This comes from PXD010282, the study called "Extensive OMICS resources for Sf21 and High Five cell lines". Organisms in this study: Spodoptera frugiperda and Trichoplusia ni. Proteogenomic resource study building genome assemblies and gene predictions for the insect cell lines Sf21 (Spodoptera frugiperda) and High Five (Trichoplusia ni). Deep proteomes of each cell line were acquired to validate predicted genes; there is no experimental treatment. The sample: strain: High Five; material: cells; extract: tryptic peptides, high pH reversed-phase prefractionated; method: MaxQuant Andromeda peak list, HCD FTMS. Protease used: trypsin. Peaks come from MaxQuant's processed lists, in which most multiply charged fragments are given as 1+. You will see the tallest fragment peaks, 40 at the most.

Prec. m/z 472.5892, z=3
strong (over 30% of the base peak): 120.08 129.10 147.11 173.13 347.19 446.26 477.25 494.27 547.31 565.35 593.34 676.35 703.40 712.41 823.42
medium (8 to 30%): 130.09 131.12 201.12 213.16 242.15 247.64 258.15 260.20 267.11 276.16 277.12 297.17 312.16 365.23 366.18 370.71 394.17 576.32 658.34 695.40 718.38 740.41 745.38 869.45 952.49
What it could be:
* KVHEVFETVAEK (confident, 99%)
Modifications: none
Formula: C64H102N16O20
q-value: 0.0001
Measured neutral mass: 1414.746 Da
Order not fixed by the main ion series: K1-H3
Identified fragments: {"147.11": "y1", "276.16": "y2", "347.19": "y3", "446.26": "y4", "547.31": "y5", "676.35": "y6", "823.42": "y7", "365.23": "b3", "494.27": "b4", "247.64": "b4^2", "593.34": "b5", "297.17": "b5^2", "740.41": "b6", "370.71": "b6^2", "869.45": "b7", "129.10": "y1-H2O", "130.09": "y1-NH3", "258.15": "y2-H2O", "658.34": "y6-H2O", "477.25": "b4-NH3", "576.32": "b5-NH3", "952.49": "b8-H2O", "565.35": "a5", "712.41": "a6", "173.13": "internal TV-CO", "201.12": "internal TV", "267.11": "internal HE", "277.12": "internal FE", "366.18": "internal VHE", "120.08": "imm(F)"}